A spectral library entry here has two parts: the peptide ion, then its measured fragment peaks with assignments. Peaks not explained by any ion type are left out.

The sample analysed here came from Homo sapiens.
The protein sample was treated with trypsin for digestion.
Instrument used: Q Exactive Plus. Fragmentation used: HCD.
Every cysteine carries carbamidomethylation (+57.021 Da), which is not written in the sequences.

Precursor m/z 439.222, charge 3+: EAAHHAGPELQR
127.087 190 "internal GP-CO", 129.066 105 "internal AG", 155.082 469 "internal GP", 158.093 154 "y1-NH3", 173.092 301 "a2", 175.119 999 "y1", 181.110 127 "internal AH-CO", 183.077 122 "b2-H2O",
199.108 158 "internal PE-CO", 201.087 97 "b2", 209.104 391 "internal AH", 226.118 113 "internal AGP", 227.102 222 "internal PE", 264.620 335 "b5-H2O^2", 266.124 105 "internal HAG", 275.125 135 "internal HH",
300.138 200 "b6-H2O^2", 303.178 341 "y2", 312.677 149 "y5-H2O^2", 321.683 336 "y5^2", 328.648 304 "b7-H2O^2", 346.163 106 "internal AHH", 363.176 257 "internal HAGP", 391.172 392 "b4-H2O",
399.237 127 "y3-NH3", 416.263 735 "y3", 454.243 211 "y8^2", 522.771 113 "y9^2", 527.296 351 "y4-H2O", 528.228 607 "b5-H2O", 545.306 686 "y4", 593.810 116 "y11^2",
599.266 177 "b6-H2O", 642.359 452 "y5", 656.290 537 "b7-H2O", 699.380 509 "y6", 770.415 421 "y7", 907.476 214 "y8"
Confidence in the match: confident

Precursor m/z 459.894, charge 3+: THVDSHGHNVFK
120.081 278 "imm. F", 129.103 999 "y1-H2O", 130.087 187 "y1-NH3", 147.113 188 "y1", 211.119 49 "a2", 221.104 35 "b2-H2O", 239.114 300 "b2", 294.182 130 "y2",
309.130 47 "internal GHN", 338.183 47 "b3", 408.200 37 "internal GHNV", 419.719 31 "y7^2", 436.193 62 "b8^2", 484.213 29 "b9-H2O^2", 493.216 133 "b9^2", 520.747 42 "y9^2",
644.354 56 "y5", 701.376 55 "y6"
Confidence in the match: confident

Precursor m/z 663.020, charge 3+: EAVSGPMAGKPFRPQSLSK
120.081 131 "imm. F", 127.087 97 "internal GP-CO", 129.103 999 "y1-H2O", 130.087 177 "y1-NH3", 143.118 114 "internal AV-CO", 147.113 296 "y1", 155.082 355 "internal GP", 159.113 96 "internal VS-CO",
169.098 154 "internal VS-H2O", 171.113 96 "internal AV", 173.093 558 "a2", 183.077 334 "b2-H2O", 186.124 127 "internal GK", 187.108 133 "internal VS", 201.088 873 "b2", 201.106 119 "internal PM-CO",
226.119 119 "internal PQ", 229.100 117 "internal PM", 234.146 195 "y2", 240.135 354 "internal AVS-H2O", 242.114 149 "internal SGP", 257.161 103 "internal AGK", 258.146 131 "internal AVS", 282.145 155 "b3-H2O",
357.160 95 "internal GPMA", 369.176 105 "b4-H2O", 485.256 113 "internal PMAGK", 530.305 147 "y9^2", 622.862 188 "y11^2", 658.380 307 "y12^2", 723.902 163 "y13^2", 772.427 310 "y14^2",
800.936 367 "y15^2", 844.452 667 "y16^2", 893.986 102 "y17^2", 1059.599 793 "y9", 1244.715 198 "y11"
Confidence in the match: confident